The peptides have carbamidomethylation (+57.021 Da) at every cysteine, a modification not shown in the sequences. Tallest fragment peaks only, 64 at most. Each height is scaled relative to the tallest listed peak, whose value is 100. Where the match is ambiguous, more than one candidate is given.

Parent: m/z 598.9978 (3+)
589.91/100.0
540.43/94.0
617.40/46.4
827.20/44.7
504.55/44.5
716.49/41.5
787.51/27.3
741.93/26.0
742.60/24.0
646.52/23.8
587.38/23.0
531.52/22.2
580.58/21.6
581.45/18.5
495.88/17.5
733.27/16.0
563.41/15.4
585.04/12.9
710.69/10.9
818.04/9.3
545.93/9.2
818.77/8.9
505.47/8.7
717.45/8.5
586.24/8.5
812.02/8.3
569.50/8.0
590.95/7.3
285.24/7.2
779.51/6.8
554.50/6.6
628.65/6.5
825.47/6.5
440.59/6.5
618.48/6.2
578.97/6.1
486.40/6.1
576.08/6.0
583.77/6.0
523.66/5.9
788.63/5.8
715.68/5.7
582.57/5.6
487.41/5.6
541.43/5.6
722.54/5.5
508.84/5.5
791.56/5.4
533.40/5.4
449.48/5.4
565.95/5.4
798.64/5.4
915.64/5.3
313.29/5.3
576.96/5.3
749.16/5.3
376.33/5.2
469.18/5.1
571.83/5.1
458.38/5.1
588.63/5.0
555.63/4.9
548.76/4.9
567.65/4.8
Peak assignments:
ion	m/z
y3	376.33
y5	617.40
y6	716.49
y7	787.51
y8	915.64
y9(2+)	508.84
y14(2+)	741.93
y15(2+)	798.64
y16(2+)	827.20
b4	313.29
b9	779.51
b13(2+)	589.91
b14(2+)	646.52
b15(2+)	710.69
y16-18(2+)	818.04
b11-18(2+)	495.88
b12-18(2+)	531.52
b11(2+) or y4	504.55
b6 or b12(2+)	540.43
y5 iso1	618.48
y6 iso1	717.45
y7 iso1	788.63
Peptide: AAGLARPAATQAVLQNDK
ID confidence: 99%
Modifications: none | Chemical formula: C76H131N25O25 | Monoisotopic mass: 1793.9748 Da | Error: -1.8 ppm | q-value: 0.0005 | Protein match: Bacilliredoxin BrxA (brxA, P54170) | Protein positions: 56-73 | Measured neutral mass: 1793.972 Da | Cleavage: one end was not made by the enzyme | Order taken from the database: A5-A9, N16-K18

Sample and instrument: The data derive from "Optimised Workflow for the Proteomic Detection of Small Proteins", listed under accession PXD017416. Material from Bacillus subtilis subsp. subtilis str. 168 was analysed. Conditions of this sample: strain: 168 trp+; material: cells (intracellular proteins); extract: Lys-C digest; method: LTQ Orbitrap Elite, CID. Fragmented by CID. Fragment masses are of low resolution, good to about 0.5 m/z.